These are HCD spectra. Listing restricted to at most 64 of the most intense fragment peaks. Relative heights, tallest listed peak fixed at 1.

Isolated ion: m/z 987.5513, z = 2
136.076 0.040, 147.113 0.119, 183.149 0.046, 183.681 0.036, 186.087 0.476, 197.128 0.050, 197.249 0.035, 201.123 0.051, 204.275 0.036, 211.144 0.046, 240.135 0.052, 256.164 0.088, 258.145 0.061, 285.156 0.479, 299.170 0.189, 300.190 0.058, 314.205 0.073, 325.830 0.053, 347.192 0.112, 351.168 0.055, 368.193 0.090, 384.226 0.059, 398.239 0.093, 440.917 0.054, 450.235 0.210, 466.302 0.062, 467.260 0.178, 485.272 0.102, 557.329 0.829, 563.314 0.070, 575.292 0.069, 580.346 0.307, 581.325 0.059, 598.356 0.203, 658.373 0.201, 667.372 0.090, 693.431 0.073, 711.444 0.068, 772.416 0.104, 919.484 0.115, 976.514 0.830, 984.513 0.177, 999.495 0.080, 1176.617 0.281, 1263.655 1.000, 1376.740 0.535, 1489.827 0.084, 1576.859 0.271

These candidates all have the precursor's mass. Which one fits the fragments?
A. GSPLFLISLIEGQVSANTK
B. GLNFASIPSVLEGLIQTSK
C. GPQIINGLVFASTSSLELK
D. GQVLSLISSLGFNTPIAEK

Answer: D
Matched b and y ion counts: 1 for A, 2 for B, 1 for C and 18 for D.

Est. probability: 0.99
Peaks accounted for:
* 147.113 = y1
* 183.149 = int(PI-CO)
* 186.087 = b2
* 201.123 = int(LS)
* 211.144 = int(PI)
* 258.145 = y2-H2O
* 285.156 = b3
* 300.190 = int(VLS)
* 314.205 = int(LSL)
* 347.192 = y3
* 398.239 = b4
* 467.260 = b5-H2O
* 485.272 = b5
* 557.329 = y5
* 580.346 = b6-H2O
* 581.325 = b6-NH3
* 598.356 = b6
* 658.373 = y6
* 693.431 = b7-H2O
* 711.444 = b7
* 772.416 = y7
* 919.484 = y8
* 976.514 = y9
* 1176.617 = y11
* 1263.655 = y12
* 1376.740 = y13
* 1489.827 = y14
* 1576.859 = y15